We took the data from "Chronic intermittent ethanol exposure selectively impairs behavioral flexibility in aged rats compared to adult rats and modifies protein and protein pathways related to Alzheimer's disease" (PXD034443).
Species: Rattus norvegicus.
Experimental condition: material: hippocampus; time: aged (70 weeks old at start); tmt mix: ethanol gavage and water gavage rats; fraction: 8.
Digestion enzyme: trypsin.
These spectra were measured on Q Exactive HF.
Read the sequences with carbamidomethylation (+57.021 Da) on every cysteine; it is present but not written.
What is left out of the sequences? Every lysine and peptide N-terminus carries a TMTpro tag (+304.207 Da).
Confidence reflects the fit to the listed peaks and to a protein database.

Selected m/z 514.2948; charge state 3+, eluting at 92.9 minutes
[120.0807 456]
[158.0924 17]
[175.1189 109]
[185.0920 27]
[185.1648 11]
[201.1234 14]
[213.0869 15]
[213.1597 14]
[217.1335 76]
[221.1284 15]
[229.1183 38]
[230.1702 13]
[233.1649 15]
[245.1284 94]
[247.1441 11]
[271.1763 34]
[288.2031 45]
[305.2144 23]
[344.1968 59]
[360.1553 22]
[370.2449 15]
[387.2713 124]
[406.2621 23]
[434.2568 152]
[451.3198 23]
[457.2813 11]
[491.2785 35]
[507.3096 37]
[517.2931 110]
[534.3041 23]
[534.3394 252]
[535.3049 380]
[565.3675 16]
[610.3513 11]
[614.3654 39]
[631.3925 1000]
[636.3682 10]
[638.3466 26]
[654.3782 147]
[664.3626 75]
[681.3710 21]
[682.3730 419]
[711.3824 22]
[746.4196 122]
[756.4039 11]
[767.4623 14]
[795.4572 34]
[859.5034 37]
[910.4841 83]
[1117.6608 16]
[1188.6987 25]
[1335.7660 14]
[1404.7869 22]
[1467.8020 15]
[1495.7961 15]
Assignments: 175.12 -> y1 +R, 288.20 -> y2 +L, 387.27 -> y3 +V, 534.34 -> y4 +F, 631.39 -> y5 +P, 746.42 -> y6 +D, 859.50 -> y7 +L, 434.26 -> b1 +E, 535.30 -> b2 +T, 682.37 -> b3 +F, 795.46 -> b4 +L, 910.48 -> b5 +D, 158.09 -> y1-NH3, 271.18 -> y2-NH3, 370.24 -> y3-NH3, 614.37 -> y5-NH3, 517.29 -> b2-H2O, 664.36 -> b3-H2O, 406.26 -> a1, 507.31 -> a2, 654.38 -> a3, 767.46 -> a4, 185.09 -> int. DP-CO, 185.16 -> int. VL-CO, 201.12 -> int. LD-CO, 213.09 -> int. DP, 213.16 -> int. VL, 217.13 -> int. PF-CO, 229.12 -> int. LD, 245.13 -> int. PF, 247.14 -> int. FV, 344.20 -> int. PFV, 360.16 -> int. DPF, 457.28 -> int. PFVL, 120.08 -> F immonium, 305.21 -> cleaved tag
Top hit: ETFLDPFVLR
Posterior probability: 0.99
Close rivals: -
Elemental formula: C67[13C]7H114N14[15N]2O19
Calculated monoisotopic mass: 1539.8622 Da
Bond coverage: 9 of 9